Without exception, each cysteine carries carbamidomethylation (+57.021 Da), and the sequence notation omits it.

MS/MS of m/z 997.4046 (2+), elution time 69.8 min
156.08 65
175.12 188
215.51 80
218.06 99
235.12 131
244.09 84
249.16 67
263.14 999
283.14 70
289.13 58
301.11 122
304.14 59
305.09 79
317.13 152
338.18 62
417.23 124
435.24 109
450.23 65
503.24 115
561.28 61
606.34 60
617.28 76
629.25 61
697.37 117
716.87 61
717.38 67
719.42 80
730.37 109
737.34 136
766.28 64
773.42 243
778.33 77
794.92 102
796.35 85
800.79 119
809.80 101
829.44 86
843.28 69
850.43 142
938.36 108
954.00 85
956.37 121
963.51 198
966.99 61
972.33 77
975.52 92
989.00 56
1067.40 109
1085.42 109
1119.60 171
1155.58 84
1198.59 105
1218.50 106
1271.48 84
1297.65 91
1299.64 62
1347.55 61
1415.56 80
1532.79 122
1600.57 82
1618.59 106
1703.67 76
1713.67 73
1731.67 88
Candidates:
1) VGCGSWECGCGSPHSIPF (confidence 90%)
Mods: only the fixed ones
Molecular formula: C84H120N24O27S3
Precursor error: +1.5 ppm
Protein match: Small ribosomal subunit protein uS5 (rps5, Q6LXD3)
Organism: Methanococcus maripaludis
Order not shown by the fragments: V1-C3, G4-W6, C8-S12, P13-H14, P17-F18
Ions assigned: y2 = 263.14, b3 = 317.13, b15-H2O++ = 800.79, y6 = 697.37, internal PHSI = 435.24, y11 = 1218.50, b15 = 1618.59, b15++ = 809.80, b16 = 1731.67, b15-H2O = 1600.57, internal CGS = 305.09, a16 = 1703.67, b16-H2O = 1713.67, b14++ = 766.28, internal HSI = 338.18, b6-H2O = 629.25, y12 = 1347.55, a3 = 289.13

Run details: Species: Methanococcus maripaludis. Sample details: strain: JJ (DSM 2067); genome: CP026606; material: cells; medium: McSe medium. The enzyme used for digestion was trypsin. Fragmentation by HCD; spectra measured on Q Exactive.